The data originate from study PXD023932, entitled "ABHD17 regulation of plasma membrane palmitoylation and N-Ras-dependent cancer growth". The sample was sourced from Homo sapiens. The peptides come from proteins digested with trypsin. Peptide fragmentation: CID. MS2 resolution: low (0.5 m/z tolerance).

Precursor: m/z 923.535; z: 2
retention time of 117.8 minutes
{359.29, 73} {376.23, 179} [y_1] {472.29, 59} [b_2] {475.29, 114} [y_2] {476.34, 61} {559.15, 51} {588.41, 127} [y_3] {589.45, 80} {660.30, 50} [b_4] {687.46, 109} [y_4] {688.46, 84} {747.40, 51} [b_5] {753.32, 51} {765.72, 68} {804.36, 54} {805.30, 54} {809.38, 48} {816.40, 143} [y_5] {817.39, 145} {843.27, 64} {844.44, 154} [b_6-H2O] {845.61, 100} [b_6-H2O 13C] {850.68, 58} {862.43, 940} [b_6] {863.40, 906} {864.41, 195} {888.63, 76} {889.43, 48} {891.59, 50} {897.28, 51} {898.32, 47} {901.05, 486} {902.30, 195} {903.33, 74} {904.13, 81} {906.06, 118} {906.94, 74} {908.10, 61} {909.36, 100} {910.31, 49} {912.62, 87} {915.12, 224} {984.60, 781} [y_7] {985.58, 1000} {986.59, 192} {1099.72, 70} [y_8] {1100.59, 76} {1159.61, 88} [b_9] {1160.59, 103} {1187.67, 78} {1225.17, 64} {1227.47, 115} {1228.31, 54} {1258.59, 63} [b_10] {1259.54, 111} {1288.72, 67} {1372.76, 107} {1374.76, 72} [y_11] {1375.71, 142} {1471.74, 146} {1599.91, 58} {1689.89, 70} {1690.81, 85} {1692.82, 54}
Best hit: (tmt)-T(fo)ISTSDPAEVLVK(tmt) (strong, 90%)
Mods: a TMT 6/10/11-plex tag on the N-terminus, formylation on T1 and a TMT 6/10/11-plex tag on K13
Calculated monoisotopic mass: 1845.0501 Da
Explained intensity: 33%
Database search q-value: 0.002
Observed mass: 1845.055 Da